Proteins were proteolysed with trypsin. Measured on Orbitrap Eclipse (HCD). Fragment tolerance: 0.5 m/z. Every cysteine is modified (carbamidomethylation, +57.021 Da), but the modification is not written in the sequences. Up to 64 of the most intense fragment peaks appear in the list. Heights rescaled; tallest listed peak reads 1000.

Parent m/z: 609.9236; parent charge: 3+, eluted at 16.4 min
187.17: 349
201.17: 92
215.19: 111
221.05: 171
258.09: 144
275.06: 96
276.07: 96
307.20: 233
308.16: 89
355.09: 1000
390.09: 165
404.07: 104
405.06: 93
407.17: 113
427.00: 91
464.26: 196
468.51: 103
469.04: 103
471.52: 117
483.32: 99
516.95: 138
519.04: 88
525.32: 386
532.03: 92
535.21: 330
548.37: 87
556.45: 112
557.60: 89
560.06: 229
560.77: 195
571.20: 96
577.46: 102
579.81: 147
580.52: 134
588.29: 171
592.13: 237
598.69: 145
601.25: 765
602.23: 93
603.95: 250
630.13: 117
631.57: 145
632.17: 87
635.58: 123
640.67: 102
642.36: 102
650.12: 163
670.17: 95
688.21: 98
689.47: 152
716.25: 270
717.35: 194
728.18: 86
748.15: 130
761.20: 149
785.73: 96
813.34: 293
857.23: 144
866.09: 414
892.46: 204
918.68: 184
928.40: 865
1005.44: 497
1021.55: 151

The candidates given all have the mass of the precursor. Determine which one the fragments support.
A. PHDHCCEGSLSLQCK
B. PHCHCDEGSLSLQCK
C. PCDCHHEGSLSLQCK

Which one? C, PCDCHHEGSLSLQCK. Series b and y, matched ions: 12 for A, 14 for B and 17 for C.

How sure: 99%
Peaks accounted for: {"b3++": 187.17, "b2": 258.09, "y2": 307.20, "b3-H2O or b9-H2O+++": 355.09, "b7++": 469.04, "y4": 548.37, "y10++": 579.81, "b5": 670.17, "y14++": 866.09, "y8": 892.46, "y9": 1021.55}